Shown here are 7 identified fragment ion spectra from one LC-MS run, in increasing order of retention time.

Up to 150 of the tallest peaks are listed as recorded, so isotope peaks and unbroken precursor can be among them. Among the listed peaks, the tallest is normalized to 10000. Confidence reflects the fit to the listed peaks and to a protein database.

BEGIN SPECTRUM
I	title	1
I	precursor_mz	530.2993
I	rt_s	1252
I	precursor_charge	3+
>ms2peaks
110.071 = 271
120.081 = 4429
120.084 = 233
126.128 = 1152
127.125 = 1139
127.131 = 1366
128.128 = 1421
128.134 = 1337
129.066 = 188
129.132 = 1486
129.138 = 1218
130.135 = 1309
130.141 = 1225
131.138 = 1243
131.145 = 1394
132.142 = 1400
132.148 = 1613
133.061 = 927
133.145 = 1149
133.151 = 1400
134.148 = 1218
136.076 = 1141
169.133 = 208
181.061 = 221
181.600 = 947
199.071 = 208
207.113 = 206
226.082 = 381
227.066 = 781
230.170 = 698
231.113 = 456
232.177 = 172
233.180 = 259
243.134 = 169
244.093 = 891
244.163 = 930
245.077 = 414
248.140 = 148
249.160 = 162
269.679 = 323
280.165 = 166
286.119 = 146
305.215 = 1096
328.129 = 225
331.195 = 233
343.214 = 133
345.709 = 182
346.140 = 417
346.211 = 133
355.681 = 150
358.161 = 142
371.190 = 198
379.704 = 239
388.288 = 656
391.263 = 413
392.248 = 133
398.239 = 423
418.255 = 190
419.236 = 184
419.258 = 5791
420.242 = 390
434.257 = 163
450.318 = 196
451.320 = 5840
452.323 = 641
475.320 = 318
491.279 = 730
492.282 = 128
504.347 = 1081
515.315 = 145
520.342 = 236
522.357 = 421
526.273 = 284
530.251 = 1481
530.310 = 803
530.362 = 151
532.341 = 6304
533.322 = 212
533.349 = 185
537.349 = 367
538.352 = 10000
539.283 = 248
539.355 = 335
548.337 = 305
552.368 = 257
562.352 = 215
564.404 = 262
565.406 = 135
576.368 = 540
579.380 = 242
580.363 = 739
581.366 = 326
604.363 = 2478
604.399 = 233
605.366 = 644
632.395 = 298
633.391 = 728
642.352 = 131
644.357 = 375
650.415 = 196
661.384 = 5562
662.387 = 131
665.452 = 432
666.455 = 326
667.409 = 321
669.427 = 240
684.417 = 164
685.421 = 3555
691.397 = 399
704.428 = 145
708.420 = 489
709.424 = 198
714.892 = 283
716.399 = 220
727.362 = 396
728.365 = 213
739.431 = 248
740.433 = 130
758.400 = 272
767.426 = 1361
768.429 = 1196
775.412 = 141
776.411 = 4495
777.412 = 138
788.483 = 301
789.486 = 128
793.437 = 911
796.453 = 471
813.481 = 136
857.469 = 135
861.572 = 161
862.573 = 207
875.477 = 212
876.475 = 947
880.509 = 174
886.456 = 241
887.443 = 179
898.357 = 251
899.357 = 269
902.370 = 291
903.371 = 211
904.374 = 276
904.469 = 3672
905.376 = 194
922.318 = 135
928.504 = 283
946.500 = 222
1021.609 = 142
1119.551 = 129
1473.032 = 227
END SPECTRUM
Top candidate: (+304.21)-NLEDQFSK(+304.21)
Estimated confidence: very strong
Formula: C58[13C]14H115N13[15N]4O22
Peak identities: 120.081 imm(F), 126.128 reporter, 127.125 reporter, 127.131 reporter, 128.128 reporter, 128.134 reporter, 129.132 reporter, 129.138 reporter, 130.135 reporter, 130.141 reporter, 131.138 reporter, 131.145 reporter, 132.142 reporter, 132.148 reporter, 133.145 reporter, 133.151 reporter, 134.148 reporter, 227.066 ED-18 internal, 243.134 LE internal, 244.093 DQ internal, 245.077 ED internal, 269.679 y2^2, 305.215 whole tag, 343.214 y3^2, 358.161 LED internal, 391.263 a1, 398.239 y4-18^2, 419.258 b1, 451.320 y1, 452.323 y1 13C, 504.347 a2, 515.315 b2-17, 520.342 y2-18, 532.341 b2, 533.349 b2 13C, 538.352 y2, 539.355 y2 13C, 633.391 a3, 644.357 b3-17, 661.384 b3, 662.387 b3 13C, 667.409 y3-18, 685.421 y3, 758.400 b4-18, 776.411 b4, 777.412 b4 13C, 796.453 y4-17, 813.481 y4, 876.475 a5, 886.456 b5-18, 887.443 b5-17, 904.469 b5, 928.504 y5

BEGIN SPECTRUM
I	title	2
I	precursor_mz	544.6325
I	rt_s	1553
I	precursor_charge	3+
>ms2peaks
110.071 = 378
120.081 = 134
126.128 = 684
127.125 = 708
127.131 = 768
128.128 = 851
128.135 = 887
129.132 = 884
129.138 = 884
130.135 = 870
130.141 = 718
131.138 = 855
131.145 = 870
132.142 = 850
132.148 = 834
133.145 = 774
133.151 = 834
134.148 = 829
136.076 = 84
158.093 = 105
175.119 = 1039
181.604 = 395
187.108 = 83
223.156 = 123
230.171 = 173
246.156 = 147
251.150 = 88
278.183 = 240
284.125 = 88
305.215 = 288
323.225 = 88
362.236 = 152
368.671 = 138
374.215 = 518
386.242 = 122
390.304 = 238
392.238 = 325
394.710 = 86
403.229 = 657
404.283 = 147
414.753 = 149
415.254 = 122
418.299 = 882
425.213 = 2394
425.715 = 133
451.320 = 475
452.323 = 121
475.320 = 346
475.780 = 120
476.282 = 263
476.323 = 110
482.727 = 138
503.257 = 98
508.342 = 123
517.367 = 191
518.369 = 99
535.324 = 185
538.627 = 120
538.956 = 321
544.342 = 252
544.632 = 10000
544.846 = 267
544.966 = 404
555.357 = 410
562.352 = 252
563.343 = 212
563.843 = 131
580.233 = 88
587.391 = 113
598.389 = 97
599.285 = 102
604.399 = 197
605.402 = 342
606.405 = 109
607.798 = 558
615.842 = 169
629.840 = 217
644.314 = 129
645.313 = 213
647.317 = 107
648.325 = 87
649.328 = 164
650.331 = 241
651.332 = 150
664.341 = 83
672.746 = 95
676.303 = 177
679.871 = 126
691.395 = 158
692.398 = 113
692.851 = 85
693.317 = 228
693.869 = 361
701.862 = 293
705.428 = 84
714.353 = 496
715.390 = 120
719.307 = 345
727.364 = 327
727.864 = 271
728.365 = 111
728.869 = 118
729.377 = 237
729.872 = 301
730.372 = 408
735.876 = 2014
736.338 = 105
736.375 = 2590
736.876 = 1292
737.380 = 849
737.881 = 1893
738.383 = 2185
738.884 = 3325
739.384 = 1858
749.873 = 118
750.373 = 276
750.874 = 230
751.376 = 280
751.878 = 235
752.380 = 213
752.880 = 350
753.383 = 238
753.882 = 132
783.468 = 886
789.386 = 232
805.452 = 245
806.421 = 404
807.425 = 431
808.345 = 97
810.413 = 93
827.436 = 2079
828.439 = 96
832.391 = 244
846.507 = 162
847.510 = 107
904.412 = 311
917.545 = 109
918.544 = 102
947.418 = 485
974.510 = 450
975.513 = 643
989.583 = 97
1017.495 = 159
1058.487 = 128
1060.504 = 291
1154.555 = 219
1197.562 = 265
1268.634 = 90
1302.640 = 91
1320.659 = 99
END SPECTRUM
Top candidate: (+304.21)-IHIDLPNEQAR with a sodium ion in place of a proton (+21.982 Da) (unlocalised)
Estimated confidence: strong
Peak identities: 110.071 imm(H), 126.128 reporter, 127.125 reporter, 127.131 reporter, 128.128 reporter, 128.135 reporter, 129.132 reporter, 129.138 reporter, 130.135 reporter, 130.141 reporter, 131.138 reporter, 131.145 reporter, 132.142 reporter, 132.148 reporter, 133.145 reporter, 133.151 reporter, 134.148 reporter, 158.093 y1-17, 175.119 y1, 246.156 y2, 278.183 b2^2, 305.215 whole tag, 368.671 y6^2, 374.215 y3, 390.304 a1, 392.238 b4^2, 418.299 b1, 425.213 y7^2, 425.715 y7^2 13C, 482.727 y8^2, 538.627 precursor-18^3, 538.956 precursor-17^3, 544.632 precursor^3, 544.966 precursor^3 13C, 555.357 b2, 599.285 y10-17^2, 607.798 y10^2, 629.840 b8^2, 693.869 b9^2, 719.307 y6-17, 736.338 y6, 783.468 b4, 832.391 y7-17, 947.418 y8-17, 1060.504 y9-17, 1197.562 y10-17

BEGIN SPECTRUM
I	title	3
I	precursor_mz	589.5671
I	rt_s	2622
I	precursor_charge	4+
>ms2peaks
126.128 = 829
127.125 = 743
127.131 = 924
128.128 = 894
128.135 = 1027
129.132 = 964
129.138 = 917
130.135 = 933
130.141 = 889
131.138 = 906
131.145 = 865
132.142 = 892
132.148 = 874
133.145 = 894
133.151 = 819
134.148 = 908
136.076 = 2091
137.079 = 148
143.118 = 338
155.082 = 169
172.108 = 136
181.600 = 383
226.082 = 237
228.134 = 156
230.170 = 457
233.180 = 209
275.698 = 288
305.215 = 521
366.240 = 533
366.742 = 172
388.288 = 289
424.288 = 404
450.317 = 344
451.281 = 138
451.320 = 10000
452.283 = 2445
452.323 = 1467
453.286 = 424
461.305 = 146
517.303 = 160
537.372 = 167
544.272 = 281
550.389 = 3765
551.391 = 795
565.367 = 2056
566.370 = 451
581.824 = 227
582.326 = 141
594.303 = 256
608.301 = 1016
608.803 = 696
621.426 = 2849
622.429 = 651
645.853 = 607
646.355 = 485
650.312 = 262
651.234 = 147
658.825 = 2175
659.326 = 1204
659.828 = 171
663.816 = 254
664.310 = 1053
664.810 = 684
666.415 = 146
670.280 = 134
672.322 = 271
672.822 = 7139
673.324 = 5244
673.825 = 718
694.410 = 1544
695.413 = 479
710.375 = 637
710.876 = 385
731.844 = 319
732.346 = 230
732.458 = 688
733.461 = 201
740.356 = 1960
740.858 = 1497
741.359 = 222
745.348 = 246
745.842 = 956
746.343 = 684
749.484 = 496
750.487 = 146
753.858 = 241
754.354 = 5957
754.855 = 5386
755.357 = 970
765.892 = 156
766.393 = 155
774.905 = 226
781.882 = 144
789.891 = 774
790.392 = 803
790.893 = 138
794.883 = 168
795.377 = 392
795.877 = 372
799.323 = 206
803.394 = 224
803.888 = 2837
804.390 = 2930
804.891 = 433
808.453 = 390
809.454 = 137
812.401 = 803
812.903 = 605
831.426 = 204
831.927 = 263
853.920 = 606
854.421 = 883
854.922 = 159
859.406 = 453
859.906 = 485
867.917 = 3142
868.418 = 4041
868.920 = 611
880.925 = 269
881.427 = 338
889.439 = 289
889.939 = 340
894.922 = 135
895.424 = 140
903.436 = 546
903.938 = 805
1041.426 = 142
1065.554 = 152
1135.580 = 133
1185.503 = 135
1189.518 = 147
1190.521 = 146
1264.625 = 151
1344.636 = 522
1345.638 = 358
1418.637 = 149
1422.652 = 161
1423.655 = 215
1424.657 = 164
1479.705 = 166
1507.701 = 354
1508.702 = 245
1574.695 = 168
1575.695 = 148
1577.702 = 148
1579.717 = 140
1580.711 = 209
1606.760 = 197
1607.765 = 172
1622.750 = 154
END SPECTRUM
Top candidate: (+304.21)-FLENQEQEYVQAVK(+304.21) and a sodium ion in place of a proton (+21.982 Da), position not fixed by the fragments
Estimated confidence: strong
Peak identities: 126.128 reporter, 127.125 reporter, 127.131 reporter, 128.128 reporter, 128.135 reporter, 129.132 reporter, 129.138 reporter, 130.135 reporter, 130.141 reporter, 131.138 reporter, 131.145 reporter, 132.142 reporter, 132.148 reporter, 133.145 reporter, 133.151 reporter, 134.148 reporter, 136.076 imm(Y), 137.079 imm(Y) 13C, 275.698 y2^2, 305.215 whole tag, 424.288 a1, 451.320 y1, 452.283 b1, 452.323 y1 13C, 453.286 b1 13C, 537.372 a2, 550.389 y2, 551.391 y2 13C, 565.367 b2, 566.370 b2 13C, 581.824 y7^2, 582.326 y7^2 13C, 621.426 y3, 622.429 y3 13C, 645.853 y8^2, 646.355 y8^2 13C, 666.415 a3, 694.410 b3, 695.413 b3 13C, 710.375 y9^2, 710.876 y9^2 13C, 732.458 y4-17, 733.461 y4-17 13C, 749.484 y4, 750.487 y4 13C, 765.892 y10-17^2, 766.393 y10-17^2 13C, 808.453 b4, 809.454 b4 13C, 831.426 y11^2, 831.927 y11^2 13C, 1065.554 b6, 1344.636 b8, 1345.638 b8 13C, 1479.705 a9, 1507.701 b9, 1508.702 b9 13C, 1606.760 b10, 1607.765 b10 13C

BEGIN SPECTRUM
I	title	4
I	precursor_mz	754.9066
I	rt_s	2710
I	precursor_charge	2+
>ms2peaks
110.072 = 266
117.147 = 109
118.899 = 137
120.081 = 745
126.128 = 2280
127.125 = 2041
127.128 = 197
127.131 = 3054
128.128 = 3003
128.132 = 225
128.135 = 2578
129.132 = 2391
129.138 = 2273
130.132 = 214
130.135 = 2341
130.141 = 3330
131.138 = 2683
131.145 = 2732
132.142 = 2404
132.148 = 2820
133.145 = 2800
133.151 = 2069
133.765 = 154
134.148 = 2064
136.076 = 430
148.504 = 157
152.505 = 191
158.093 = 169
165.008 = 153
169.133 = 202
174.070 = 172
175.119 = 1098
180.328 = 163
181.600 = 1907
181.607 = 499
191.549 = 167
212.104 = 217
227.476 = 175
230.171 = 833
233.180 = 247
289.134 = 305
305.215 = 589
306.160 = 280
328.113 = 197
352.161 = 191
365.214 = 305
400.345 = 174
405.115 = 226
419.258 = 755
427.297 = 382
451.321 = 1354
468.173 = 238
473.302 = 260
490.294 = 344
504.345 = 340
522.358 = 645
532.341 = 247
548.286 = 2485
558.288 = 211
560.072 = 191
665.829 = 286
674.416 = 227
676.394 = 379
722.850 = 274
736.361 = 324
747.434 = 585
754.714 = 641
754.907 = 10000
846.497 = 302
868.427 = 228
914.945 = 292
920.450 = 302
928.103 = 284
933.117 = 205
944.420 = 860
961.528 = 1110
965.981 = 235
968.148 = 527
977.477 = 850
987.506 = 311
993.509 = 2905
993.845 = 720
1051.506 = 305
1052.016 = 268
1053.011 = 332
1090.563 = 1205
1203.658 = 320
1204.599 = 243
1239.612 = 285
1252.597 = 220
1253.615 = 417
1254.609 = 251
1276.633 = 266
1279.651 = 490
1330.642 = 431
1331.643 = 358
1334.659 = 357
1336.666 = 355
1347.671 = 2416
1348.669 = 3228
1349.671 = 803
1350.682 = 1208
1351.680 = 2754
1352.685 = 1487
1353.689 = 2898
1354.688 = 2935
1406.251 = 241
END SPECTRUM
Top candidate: (+304.21)-NLGSAVDELMR
Estimated confidence: very strong
Formula: C57[13C]7H110N16[15N]2O21S
Peak identities: 126.128 reporter, 127.125 reporter, 127.128 reporter, 127.131 reporter, 128.128 reporter, 128.132 reporter, 128.135 reporter, 129.132 reporter, 129.138 reporter, 130.132 reporter, 130.135 reporter, 130.141 reporter, 131.138 reporter, 131.145 reporter, 132.142 reporter, 132.148 reporter, 133.145 reporter, 133.151 reporter, 134.148 reporter, 158.093 y1-17, 175.119 y1, 289.134 y2-17, 305.215 whole tag, 306.160 y2, 419.258 b1, 504.345 a2, 532.341 b2, 548.286 y4, 676.394 b4, 747.434 b5, 754.907 precursor^2, 846.497 b6, 920.450 y8, 961.528 b7, 977.477 y9, 1090.563 b8, 1203.658 b9

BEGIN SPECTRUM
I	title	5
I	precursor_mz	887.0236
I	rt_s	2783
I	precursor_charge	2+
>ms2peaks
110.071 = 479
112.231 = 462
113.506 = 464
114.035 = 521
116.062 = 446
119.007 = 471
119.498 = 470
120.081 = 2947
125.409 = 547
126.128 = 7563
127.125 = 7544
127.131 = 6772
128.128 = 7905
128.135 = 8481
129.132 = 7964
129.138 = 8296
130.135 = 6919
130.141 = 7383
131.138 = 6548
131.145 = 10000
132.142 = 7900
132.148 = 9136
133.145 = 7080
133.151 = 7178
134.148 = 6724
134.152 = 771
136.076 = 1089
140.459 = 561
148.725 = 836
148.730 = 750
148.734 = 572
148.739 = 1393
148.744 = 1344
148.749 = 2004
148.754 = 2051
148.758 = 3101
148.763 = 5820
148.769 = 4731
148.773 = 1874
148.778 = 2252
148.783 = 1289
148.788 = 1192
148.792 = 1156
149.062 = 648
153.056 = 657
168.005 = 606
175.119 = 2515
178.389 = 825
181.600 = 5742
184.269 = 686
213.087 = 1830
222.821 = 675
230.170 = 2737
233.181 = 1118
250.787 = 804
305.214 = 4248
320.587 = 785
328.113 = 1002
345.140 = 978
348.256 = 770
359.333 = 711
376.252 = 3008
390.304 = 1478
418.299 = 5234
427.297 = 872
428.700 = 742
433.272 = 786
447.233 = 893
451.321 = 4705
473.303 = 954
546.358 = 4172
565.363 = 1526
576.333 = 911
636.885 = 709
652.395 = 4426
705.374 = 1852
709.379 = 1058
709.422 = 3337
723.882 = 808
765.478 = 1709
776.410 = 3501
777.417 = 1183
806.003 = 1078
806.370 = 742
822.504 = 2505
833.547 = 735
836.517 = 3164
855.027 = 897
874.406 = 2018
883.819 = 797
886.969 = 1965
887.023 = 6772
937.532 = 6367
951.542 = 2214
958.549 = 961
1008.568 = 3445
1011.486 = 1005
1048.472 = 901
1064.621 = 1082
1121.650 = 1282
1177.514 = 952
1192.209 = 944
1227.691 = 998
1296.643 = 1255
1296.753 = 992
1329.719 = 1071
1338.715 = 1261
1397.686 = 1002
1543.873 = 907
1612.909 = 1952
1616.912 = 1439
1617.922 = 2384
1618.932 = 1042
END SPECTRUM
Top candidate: (+304.21)-LQYIDAISNK(+304.21)
Estimated confidence: very strong
Formula: C68[13C]14H135N15[15N]4O23
Peak identities: 126.128 reporter, 127.125 reporter, 127.131 reporter, 128.128 reporter, 128.135 reporter, 129.132 reporter, 129.138 reporter, 130.135 reporter, 130.141 reporter, 131.138 reporter, 131.145 reporter, 132.142 reporter, 132.148 reporter, 133.145 reporter, 133.151 reporter, 134.148 reporter, 134.152 reporter, 136.076 imm(Y), 305.214 whole tag, 390.304 a1, 418.299 b1, 451.321 y1, 546.358 b2, 565.363 y2, 652.395 y3, 709.422 b3, 765.478 y4, 822.504 b4, 836.517 y5, 887.023 precursor^2, 937.532 b5, 951.542 y6, 1008.568 b6, 1064.621 y7, 1121.650 b7, 1227.691 y8, 1338.715 y9-17

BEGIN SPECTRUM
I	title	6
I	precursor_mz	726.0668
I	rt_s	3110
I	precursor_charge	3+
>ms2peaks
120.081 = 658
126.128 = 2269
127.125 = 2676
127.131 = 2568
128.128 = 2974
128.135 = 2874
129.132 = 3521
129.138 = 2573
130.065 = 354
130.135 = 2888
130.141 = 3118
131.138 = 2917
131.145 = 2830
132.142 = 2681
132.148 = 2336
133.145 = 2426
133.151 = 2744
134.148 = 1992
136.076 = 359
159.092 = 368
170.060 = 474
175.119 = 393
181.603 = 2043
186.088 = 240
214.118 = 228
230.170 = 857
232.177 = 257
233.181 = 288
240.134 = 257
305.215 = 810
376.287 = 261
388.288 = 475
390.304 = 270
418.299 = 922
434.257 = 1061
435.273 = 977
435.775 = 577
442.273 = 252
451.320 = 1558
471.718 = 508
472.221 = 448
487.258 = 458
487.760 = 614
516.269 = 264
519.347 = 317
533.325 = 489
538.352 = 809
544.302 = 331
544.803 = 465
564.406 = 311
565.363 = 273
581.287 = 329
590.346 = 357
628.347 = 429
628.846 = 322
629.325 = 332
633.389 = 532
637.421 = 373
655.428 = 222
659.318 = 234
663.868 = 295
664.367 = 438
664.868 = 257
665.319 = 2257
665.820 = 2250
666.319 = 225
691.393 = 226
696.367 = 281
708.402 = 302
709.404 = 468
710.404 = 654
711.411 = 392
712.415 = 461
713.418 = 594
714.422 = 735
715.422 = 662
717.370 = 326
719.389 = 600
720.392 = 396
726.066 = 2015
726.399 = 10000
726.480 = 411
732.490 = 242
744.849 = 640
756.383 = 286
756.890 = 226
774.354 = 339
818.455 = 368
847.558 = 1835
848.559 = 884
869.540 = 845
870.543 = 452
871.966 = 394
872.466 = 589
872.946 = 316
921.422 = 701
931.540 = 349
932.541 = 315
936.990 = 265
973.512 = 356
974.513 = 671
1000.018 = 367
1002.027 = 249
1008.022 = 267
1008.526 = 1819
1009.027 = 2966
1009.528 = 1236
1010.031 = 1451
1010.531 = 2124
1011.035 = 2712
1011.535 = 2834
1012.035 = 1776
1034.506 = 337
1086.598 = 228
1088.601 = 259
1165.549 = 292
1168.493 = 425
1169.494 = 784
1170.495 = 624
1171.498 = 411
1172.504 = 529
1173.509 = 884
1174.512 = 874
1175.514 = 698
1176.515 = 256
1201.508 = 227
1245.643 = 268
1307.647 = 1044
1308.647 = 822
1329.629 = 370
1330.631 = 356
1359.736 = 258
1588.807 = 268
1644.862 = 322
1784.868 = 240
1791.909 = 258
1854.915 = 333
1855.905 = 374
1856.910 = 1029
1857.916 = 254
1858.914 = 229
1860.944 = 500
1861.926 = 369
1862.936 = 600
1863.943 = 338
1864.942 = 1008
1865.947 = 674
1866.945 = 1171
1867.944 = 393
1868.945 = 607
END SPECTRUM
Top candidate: (+304.21)-EVGEVLC(+57.02)TDPLVSK(+304.21) plus a sodium ion in place of a proton (+21.982 Da), site not determined
Estimated confidence: strong
Peak identities: 126.128 reporter, 127.125 reporter, 127.131 reporter, 128.128 reporter, 128.135 reporter, 129.132 reporter, 129.138 reporter, 130.135 reporter, 130.141 reporter, 131.138 reporter, 131.145 reporter, 132.142 reporter, 132.148 reporter, 133.145 reporter, 133.151 reporter, 134.148 reporter, 305.215 whole tag, 434.257 b1, 451.320 y1, 533.325 b2, 538.352 y2, 590.346 b3, 637.421 y3, 691.393 a4, 719.389 b4, 720.392 b4 13C, 726.066 precursor^3, 732.490 y4-18, 818.455 b5, 847.558 y5, 848.559 y5 13C, 871.966 y13^2, 872.466 y13^2 13C, 931.540 b6, 932.541 b6 13C, 1245.643 y8, 1329.629 b9, 1330.631 b9 13C

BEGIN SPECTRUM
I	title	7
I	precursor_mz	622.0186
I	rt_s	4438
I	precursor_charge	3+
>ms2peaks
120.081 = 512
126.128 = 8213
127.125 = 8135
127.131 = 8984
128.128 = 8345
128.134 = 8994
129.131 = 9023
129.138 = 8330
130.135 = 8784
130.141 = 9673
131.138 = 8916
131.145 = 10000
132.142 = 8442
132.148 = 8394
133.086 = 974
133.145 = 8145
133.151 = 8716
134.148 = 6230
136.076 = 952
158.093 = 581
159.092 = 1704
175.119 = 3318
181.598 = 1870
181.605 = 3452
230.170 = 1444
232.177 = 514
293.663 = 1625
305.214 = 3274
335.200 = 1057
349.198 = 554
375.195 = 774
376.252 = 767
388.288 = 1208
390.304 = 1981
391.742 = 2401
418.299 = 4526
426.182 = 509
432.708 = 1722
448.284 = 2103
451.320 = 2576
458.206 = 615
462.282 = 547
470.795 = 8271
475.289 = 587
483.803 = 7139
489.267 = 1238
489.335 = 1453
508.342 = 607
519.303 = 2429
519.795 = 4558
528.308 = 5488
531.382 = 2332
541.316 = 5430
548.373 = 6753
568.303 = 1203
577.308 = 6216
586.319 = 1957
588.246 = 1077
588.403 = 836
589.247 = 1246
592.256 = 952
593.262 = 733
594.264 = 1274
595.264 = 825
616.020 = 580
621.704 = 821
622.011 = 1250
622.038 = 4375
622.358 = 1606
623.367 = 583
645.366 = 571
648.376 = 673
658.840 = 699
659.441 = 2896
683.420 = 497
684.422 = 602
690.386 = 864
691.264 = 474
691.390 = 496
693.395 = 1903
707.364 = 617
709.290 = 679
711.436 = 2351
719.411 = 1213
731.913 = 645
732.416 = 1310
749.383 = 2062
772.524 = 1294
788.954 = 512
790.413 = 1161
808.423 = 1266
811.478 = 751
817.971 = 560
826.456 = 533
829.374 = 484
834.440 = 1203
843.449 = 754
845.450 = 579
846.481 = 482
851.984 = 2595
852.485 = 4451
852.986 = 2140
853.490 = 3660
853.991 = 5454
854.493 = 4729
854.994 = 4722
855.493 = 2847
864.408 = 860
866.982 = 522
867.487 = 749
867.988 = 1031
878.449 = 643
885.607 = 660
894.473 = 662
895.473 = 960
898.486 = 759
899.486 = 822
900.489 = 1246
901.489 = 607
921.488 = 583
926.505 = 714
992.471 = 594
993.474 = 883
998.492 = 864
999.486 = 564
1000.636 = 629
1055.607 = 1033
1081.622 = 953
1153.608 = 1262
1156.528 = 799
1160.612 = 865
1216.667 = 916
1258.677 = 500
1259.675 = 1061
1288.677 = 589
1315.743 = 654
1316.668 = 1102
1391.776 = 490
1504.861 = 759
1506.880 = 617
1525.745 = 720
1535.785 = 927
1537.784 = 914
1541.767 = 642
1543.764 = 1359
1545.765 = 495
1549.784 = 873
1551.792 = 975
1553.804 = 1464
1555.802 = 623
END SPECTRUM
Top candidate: (+304.21)-IIQLLDDYPK(+304.21), carrying a calcium ion in place of two protons (+37.947 Da) at an undetermined site
Estimated confidence: strong
Peak identities: 126.128 reporter, 127.125 reporter, 127.131 reporter, 128.128 reporter, 128.134 reporter, 129.131 reporter, 129.138 reporter, 130.135 reporter, 130.141 reporter, 131.138 reporter, 131.145 reporter, 132.142 reporter, 132.148 reporter, 133.145 reporter, 133.151 reporter, 134.148 reporter, 136.076 imm(Y), 305.214 whole tag, 390.304 a1, 418.299 b1, 432.708 y4^2, 451.320 y1, 531.382 b2, 548.373 y2, 616.020 precursor-18^3, 659.441 b3, 711.436 y3, 772.524 b4, 864.408 y4, 885.607 b5, 1000.636 b6, 1153.608 b7, 1288.677 a8, 1316.668 b8

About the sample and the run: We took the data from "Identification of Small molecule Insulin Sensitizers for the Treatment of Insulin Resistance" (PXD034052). The sample was prepared from Mus musculus. Sample details: multiplex: pooled TMTpro-16plex channels of mixed experimental conditions. Proteolysis: trypsin. Instrument = Orbitrap Eclipse; fragmentation = HCD.